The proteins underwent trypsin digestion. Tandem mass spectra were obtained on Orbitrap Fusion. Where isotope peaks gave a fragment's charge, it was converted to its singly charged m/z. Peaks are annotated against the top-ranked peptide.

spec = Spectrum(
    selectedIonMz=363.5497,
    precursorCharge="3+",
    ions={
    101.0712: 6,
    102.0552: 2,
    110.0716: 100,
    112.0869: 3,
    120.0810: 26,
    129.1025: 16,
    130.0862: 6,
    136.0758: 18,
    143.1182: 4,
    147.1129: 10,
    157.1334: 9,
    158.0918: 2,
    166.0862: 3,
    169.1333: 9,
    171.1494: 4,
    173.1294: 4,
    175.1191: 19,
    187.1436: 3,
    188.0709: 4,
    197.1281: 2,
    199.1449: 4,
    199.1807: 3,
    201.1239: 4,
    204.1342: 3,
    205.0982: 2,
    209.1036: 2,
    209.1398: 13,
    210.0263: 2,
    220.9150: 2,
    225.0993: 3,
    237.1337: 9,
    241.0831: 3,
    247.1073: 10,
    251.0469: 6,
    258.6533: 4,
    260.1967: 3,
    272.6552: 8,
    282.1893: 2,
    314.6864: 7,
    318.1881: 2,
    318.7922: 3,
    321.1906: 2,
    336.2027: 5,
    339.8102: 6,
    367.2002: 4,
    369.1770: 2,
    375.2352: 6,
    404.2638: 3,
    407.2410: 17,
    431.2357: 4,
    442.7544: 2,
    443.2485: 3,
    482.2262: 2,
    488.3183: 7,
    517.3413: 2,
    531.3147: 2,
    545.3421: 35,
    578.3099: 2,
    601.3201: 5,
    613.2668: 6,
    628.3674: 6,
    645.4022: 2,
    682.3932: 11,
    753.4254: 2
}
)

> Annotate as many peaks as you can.
175.1191 [y1], 375.2352 [y3], 488.3183 [y4], 545.3421 [y5], 682.3932 [y6], 753.4254 [y7], 237.1337 [b2], 336.2027 [b3], 407.2410 [b4], 272.6552 [b5 2+], 601.3201 [b6], 158.0918 [y1-NH3], 318.1881 [b3-H2O], 209.1398 [a2], 171.1494 [int(VV-CO)], 173.1294 [int(TV-CO)], 199.1449 [int(VV)], 201.1239 [int(TV)], 209.1036 [int(AH)], 110.0716 [immonium H], 112.0869 [immonium R-NH3]

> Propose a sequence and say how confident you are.
HVVAHGLTVR
Chance of being right: 0.99